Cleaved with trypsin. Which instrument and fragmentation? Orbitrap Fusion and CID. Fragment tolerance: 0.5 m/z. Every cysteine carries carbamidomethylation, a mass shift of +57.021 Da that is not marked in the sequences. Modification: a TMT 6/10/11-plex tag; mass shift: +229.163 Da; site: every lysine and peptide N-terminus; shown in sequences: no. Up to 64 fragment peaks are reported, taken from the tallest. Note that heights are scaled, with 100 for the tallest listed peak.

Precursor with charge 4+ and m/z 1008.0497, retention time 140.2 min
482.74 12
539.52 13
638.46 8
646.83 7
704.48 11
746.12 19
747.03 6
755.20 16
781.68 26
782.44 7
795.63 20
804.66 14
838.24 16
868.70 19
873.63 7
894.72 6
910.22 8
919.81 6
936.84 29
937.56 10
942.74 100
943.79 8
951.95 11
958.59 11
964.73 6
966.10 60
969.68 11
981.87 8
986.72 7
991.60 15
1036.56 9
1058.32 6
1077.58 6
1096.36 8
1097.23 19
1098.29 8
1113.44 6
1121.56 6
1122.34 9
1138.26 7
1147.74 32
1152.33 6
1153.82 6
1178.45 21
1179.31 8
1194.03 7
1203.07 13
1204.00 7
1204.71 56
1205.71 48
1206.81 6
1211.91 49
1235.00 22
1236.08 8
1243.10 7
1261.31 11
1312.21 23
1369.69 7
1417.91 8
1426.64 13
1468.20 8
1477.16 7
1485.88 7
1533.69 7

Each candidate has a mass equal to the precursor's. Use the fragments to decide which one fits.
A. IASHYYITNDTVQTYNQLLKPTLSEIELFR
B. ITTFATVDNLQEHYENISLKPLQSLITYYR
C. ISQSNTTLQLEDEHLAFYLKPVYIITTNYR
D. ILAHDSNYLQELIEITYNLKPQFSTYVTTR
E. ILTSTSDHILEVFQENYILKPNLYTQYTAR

(A)
b and y ions that find a matching peak: 28 for A, 4 for B, 5 for C, 4 for D and 4 for E.

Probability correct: 0.99
Identified fragments: 942.74 (b20^3), 1204.71 (y10), 1211.91 (y18^2), 1205.71 (y10 iso1), 1147.74 (y17^2), 781.68 (y11^2), 1312.21 (y20^2), 1235.00 (b19^2), 1178.45 (b18^2 or b8), 1097.23 (y16^2), 868.70 (b13^2), 755.20 (b11^2), 838.24 (y12^2), 991.60 (b15-18^2), 804.66 (b12^2), 1426.64 (y22^2), 539.52 (b7^2), 482.74 (b6^2), 1261.31 (y19^2), 958.59 (y14^2), 704.48 (b10^2), 638.46 (b4), 646.83 (b9^2), 894.72 (y13^2), 1121.56 (b17^2), 1077.58 (b7)